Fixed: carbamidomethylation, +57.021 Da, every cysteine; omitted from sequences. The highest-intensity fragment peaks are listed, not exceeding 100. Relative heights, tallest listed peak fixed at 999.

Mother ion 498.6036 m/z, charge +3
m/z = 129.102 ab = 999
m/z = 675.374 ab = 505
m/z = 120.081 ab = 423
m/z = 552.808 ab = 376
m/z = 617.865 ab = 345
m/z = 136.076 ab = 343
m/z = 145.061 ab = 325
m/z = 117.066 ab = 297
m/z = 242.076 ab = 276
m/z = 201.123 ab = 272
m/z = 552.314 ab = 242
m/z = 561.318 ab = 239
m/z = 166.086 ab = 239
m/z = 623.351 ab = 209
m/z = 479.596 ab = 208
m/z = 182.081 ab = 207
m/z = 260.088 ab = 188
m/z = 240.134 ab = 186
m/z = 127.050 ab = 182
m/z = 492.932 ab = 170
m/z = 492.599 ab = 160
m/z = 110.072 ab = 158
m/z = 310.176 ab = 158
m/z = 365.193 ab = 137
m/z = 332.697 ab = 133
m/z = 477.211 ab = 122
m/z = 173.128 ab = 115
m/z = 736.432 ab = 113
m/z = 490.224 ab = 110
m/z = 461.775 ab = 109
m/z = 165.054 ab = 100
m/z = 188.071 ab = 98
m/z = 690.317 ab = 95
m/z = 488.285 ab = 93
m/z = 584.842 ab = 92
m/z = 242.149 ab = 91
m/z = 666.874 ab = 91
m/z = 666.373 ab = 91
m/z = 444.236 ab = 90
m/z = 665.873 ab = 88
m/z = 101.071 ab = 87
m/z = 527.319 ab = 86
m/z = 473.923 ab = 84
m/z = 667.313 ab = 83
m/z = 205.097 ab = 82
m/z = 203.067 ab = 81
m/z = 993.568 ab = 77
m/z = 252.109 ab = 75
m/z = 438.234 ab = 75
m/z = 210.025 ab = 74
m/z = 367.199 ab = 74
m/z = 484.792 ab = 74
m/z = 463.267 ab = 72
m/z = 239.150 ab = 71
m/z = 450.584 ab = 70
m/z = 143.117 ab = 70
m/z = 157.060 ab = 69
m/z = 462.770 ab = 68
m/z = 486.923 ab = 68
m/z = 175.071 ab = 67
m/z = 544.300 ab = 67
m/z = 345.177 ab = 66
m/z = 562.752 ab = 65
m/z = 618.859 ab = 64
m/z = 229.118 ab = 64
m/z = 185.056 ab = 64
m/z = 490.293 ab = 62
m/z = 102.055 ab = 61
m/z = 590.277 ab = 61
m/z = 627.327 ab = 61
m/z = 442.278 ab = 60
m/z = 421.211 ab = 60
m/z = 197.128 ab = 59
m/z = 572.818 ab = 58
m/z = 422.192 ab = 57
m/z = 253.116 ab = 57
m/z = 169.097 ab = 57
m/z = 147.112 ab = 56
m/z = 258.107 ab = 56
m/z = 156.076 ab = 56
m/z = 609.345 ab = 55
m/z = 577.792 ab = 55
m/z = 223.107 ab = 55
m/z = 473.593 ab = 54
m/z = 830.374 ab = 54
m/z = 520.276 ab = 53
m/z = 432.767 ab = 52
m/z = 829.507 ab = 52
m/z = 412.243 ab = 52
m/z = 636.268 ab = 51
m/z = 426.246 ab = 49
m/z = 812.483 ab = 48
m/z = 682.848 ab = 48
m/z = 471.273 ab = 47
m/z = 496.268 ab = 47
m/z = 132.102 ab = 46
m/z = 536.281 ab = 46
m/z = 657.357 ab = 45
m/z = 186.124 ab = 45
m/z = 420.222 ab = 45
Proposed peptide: GSDLQEKLGKQKY
Assignment confidence: firm
PTMs: none; Elemental formula: C65H108N18O22; Calculated monoisotopic mass: 1492.7886 Da; Precursor error: +0.3 ppm; Explained intensity: 52%; Bonds covered: 11 of 12; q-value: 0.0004; Protein's organism: Homo sapiens; Observed mass: 1492.789 Da; Stretches of unproven order: G9-K10
Assignments: y(1) +Y at 182.08, y(2) +K at 310.18, y(3) +Q at 438.23, y(5) +GK at 623.35, y(6) +L at 736.43, y(7)++ +K at 432.77, y(8) +E at 993.57, y(9)++ +Q at 561.32, y(10)++ +L at 617.87, y(10)+++ at 412.24, y(11)++ +D at 675.37, y(11)+++ at 450.58, y(12)+++ +S at 479.60, b(2) +GS at 145.06, b(3) +D at 260.09, y(3)-H2O at 420.22, y(3)-NH3 at 421.21, y(8)-H2O++ at 488.29, y(9)-H2O++ at 552.31, y(9)-NH3++ at 552.81, y(10)-NH3++ at 609.35, y(11)-H2O++ at 666.37, b(2)-H2O at 127.05, b(3)-H2O at 242.08, b(10)-NH3++ at 520.28, a(2) at 117.07, precursor-H2O+++ at 492.60, precursor-NH3+++ at 492.93, int. SD-CO at 175.07, int. SD-H2O at 185.06, int. GK at 186.12, int. DL-CO at 201.12, int. SD at 203.07, int. DL at 229.12, int. LQ at 242.15, int. QE at 258.11, int. GKQK at 442.28, Q immonium at 101.07, E immonium at 102.06, Y immonium at 136.08, y(11)-H2O++ 13C at 666.87

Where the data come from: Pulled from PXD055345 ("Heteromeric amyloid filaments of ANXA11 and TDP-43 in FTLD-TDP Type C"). Sample: Homo sapiens. Experimental condition: material: prefrontal cortex, sarkosyl-insoluble filament extract; clinical group: FTLD-TDP type C; extract: sarkosyl-insoluble, chymotrypsin digest; fraction: 3. Peptides were generated by digestion with chymotrypsin. Fragmentation by HCD; spectra measured on Q Exactive Plus.